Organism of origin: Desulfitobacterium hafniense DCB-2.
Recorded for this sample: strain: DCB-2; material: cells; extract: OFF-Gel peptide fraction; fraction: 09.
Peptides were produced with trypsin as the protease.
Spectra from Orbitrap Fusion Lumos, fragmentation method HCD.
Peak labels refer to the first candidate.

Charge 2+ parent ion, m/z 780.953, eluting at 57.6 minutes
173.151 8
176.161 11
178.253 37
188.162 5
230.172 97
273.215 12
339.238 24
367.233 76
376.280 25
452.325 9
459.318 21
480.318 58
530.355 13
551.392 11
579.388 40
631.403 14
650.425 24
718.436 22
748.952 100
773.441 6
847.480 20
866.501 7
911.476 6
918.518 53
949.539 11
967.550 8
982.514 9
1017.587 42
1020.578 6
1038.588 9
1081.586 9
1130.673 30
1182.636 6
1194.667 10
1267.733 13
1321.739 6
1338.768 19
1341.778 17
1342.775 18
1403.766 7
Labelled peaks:
748.952,p-CH4SO++
230.172,cleaved tag
367.233,b(1)+
480.318,b(2)+
918.518,y(7)-CH4SO+
1017.587,y(8)-CH4SO+
579.388,b(3)+
1130.673,y(9)-CH4SO+
376.280,y(1)+
650.425,b(4)+
339.238,a(1)+
718.436,y(5)-CH4SO+
459.318,y(2)-CH4SO+
847.480,y(6)-CH4SO+
631.403,y(4)-CH4SO+
530.355,y(3)-CH4SO+
551.392,a(3)+
949.539,b(7)-H2O+
1194.667,y(9)+
1038.588,b(8)+
452.325,a(2)+
982.514,y(7)+
1081.586,y(8)+
967.550,b(7)+
866.501,b(6)+
1020.578,b(8)-H2O+
911.476,y(6)+
Call: [+229.1629]-HLVAESTAM[+15.9949]K[+229.1629]
Conf.: 0.99
Not ruled out: nothing close
Modifications: a TMT 6/10/11-plex tag on the N-terminus, oxidation on M9 and a TMT 6/10/11-plex tag on K10; Theoretical neutral mass: 1559.8747 Da; Share of listed intensity explained: 82%; Backbone bonds with an ion: 8 of 9; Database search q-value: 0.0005; Precursor neutral mass: 1559.891 Da; Residues the ladder does not order: E5-S6